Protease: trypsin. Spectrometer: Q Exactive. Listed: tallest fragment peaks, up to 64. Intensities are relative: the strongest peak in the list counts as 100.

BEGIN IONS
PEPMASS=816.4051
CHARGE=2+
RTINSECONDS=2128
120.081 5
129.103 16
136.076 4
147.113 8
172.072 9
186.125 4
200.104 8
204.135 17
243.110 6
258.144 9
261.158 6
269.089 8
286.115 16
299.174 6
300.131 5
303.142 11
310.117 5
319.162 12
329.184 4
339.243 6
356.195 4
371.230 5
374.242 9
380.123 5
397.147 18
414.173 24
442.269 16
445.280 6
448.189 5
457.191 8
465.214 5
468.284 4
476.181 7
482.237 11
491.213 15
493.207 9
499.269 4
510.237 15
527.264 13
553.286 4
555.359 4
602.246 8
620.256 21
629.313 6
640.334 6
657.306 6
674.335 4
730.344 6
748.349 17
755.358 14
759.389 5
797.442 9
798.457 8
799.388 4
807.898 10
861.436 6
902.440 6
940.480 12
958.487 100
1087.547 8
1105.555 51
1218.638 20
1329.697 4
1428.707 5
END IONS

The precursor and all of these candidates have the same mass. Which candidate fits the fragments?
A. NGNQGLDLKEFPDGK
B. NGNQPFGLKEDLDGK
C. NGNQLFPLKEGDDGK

Answer: C (NGNQLFPLKEGDDGK). b and y ions that find a matching peak: 9 for A, 8 for B and 17 for C.

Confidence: 0.99
Assignments:
- y9, 958.487
- y10, 1105.555
- b4, 414.173
- y6, 620.256
- y11, 1218.638
- b4-NH3, 397.147
- y2, 204.135
- y7, 748.349
- b3, 286.115
- y1-H2O, 129.103
- y5, 491.213
- b5-NH3, 510.237
- b5, 527.264
- y3, 319.162
- y9-H2O, 940.480
- parent-NH3^2, 807.898
- b2, 172.072
- int(KE), 258.144
- b3-NH3, 269.089
- y1, 147.113
- y10-H2O, 1087.547
- y6-H2O, 602.246
- y8, 861.436
- b6-NH3, 657.306
- int(PLKEGD), 640.334
- int(NQ), 243.110
- int(PLK), 339.243
- y7-H2O, 730.344
- int(GNQ), 300.131
- immonium F, 120.081
- y14^2, 759.389
- int(LKE), 371.230
- b6, 674.335
- y10^2, 553.286
- int(NQL), 356.195
- int(PLKE), 468.284
- y2-H2O, 186.125